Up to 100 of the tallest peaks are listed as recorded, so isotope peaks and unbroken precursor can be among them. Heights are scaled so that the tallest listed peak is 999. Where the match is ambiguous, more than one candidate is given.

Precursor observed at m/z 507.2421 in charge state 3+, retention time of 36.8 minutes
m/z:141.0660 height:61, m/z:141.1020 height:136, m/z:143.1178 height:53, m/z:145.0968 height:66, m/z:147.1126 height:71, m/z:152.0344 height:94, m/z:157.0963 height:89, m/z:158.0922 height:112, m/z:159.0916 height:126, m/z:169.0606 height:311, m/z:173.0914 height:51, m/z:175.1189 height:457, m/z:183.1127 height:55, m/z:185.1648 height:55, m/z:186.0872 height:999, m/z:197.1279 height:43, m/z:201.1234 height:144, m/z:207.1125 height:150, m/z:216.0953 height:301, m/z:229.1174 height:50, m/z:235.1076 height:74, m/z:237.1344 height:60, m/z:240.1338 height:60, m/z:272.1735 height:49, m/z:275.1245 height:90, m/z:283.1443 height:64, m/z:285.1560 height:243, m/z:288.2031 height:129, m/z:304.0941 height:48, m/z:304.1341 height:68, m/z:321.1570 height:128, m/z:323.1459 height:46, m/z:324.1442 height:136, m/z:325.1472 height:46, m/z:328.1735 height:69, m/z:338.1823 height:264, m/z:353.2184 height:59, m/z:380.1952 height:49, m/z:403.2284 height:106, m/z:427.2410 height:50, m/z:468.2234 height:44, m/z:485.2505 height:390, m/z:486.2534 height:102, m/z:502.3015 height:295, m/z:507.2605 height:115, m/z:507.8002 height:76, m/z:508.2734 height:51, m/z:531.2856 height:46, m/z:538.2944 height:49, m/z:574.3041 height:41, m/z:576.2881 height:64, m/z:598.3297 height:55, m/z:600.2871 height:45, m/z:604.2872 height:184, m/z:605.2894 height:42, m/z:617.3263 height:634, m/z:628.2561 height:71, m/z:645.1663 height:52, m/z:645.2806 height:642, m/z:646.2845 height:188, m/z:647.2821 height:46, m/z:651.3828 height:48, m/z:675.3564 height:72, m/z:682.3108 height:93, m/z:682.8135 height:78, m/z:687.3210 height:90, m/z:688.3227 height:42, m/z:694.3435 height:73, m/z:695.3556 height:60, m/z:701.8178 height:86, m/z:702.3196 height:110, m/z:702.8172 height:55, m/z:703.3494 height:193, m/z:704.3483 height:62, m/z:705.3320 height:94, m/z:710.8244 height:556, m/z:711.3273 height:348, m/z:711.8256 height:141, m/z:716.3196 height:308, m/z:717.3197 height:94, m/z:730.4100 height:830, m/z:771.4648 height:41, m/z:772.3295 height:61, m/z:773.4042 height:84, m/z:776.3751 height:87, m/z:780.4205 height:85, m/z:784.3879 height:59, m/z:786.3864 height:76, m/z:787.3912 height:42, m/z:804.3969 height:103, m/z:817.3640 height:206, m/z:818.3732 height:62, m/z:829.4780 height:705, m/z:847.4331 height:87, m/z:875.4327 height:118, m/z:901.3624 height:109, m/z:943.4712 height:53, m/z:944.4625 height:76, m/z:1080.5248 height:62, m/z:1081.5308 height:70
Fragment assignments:
175.1189 → y1 +R
338.1823 → y2 +Y
485.2505 → y3 +F
645.2806 → y4 +C(cam)
323.1459 → y4++
716.3196 → y5 +A
817.3640 → y6 +T
682.3108 → y10++
710.8244 → y11++ +G
157.0963 → b2 +VG
427.2410 → b4 +NR
574.3041 → b5 +F
703.3494 → b6 +E
804.3969 → b7 +T
875.4327 → b8 +A
158.0922 → y1-NH3
321.1570 → y2-NH3
468.2234 → y3-NH3
628.2561 → y4-NH3
701.8178 → y11-H2O++
702.3196 → y11-NH3++
786.3864 → b7-H2O
675.3564 → a6
328.1735 → internal GNR
486.2534 → y3 13C
646.2845 → y4 13C
647.2821 → y4 13C2
682.8135 → y10++ 13C
702.8172 → y11-NH3++ 13C
704.3483 → b6 13C
711.3273 → y11++ 13C
711.8256 → y11++ 13C2
717.3197 → y5 13C
787.3912 → b7-H2O 13C
818.3732 → y6 13C
Call: VGNRFETAC(cam)FYR (prob. 99%)
Elemental formula: C67H98N20O19S | Calculated mass: 1518.7038 Da | Mass error: +0.5 ppm | Bond coverage: 10 of 11 | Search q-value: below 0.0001 | Protein's organism: Bos taurus | Observed mass: 1518.704 Da

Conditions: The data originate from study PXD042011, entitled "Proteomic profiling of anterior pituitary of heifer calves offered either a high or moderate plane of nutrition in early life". The sample is from Bos taurus. Recorded for this sample: material: anterior pituitary; time: 21 weeks of age. The protease here was trypsin. Acquisition: HCD on Q Exactive HF.